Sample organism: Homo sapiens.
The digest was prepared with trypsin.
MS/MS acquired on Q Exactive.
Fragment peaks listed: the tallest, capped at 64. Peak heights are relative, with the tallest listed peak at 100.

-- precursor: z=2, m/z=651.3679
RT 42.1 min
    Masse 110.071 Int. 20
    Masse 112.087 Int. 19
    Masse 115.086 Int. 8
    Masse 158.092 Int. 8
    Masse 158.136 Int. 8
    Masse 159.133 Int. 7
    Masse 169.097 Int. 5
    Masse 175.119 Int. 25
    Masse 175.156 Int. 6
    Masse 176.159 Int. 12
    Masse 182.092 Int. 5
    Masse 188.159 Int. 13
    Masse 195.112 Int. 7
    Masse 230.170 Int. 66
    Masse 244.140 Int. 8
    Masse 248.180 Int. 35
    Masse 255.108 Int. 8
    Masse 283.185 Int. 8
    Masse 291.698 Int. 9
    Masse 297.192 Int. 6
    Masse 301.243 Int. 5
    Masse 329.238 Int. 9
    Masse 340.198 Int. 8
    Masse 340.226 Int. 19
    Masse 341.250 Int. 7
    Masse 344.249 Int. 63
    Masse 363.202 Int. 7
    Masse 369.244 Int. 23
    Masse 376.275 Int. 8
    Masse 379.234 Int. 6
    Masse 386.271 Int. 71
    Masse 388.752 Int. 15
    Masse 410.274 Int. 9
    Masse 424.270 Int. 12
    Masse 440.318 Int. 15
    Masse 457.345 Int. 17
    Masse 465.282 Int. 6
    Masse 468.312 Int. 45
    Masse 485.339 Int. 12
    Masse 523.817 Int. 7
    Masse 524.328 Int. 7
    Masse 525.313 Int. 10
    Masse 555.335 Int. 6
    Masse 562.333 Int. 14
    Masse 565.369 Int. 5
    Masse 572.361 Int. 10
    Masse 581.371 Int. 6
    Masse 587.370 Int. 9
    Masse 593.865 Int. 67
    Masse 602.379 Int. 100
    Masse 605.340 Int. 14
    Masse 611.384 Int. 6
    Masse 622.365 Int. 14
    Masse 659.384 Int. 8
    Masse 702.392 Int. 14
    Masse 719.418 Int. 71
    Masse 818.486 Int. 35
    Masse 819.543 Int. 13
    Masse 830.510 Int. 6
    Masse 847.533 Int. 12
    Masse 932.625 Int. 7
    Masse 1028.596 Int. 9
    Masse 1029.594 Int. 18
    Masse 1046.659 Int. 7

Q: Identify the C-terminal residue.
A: Arginine (R).

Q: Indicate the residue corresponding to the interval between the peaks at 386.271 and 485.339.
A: The observed gap, 99.068, agrees with the residue mass of valine (V), 99.068.

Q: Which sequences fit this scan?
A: (tmt)-RVPPPALS(ph)R (firm, 99%)

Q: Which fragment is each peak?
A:
  112.09 imm. R-NH3
  158.09 y_1-NH3
  169.10 internal-PA
  175.12 y_1
  195.11 internal-PP
  230.17 tag ion
  244.14 y_2-H3PO4
  255.11 y_4-NH3^2+
  340.23 b_4^2+
  363.20 internal-PPPA
  379.23 internal-PPAL
  386.27 b_1
  388.75 b_5^2+
  424.27 b_6^2+
  457.35 a_2
  468.31 b_2-NH3
  485.34 b_2
  525.31 y_5-H3PO4
  565.37 b_3-NH3
  602.38 prec-H3PO4^2+
  622.37 y_6-H3PO4
  719.42 y_7-H3PO4
  818.49 y_8-H3PO4
  819.54 a_6
  830.51 b_6-NH3
  847.53 b_6

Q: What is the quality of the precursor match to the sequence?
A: Calculation gives m/z 651.3683, hence an error of -0.5 ppm.